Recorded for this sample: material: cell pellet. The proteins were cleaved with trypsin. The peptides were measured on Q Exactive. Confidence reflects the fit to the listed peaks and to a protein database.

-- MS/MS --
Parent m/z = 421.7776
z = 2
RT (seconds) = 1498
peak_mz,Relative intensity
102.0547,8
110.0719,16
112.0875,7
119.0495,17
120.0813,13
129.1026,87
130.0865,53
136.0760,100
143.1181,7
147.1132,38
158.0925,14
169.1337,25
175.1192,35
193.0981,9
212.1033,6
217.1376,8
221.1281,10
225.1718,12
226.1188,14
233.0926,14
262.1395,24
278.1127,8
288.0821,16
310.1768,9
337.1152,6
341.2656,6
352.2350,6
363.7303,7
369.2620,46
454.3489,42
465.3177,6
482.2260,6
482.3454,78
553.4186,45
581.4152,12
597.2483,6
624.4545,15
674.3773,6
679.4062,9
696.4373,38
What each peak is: 147.1132 -> y1 | 262.1395 -> y2 | 369.2620 -> b3 | 482.3454 -> b4 | 581.4152 -> b5 | 696.4373 -> b6 | 129.1026 -> y1-H2O | 130.0865 -> y1-NH3 | 352.2350 -> b3-NH3 | 465.3177 -> b4-NH3 | 341.2656 -> a3 | 454.3489 -> a4 | 553.4186 -> a5 | 112.0875 -> Imm-R-NH3
Leading candidate: RIVIVDK [0.98]
Modifications: none
Elemental formula: C38H71N11O10
Monoisotopic mass: 841.5385 Da
Matched intensity: 55%
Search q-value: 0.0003
Precursor neutral mass: 841.541 Da
Residues whose order the peaks leave open: R1-V3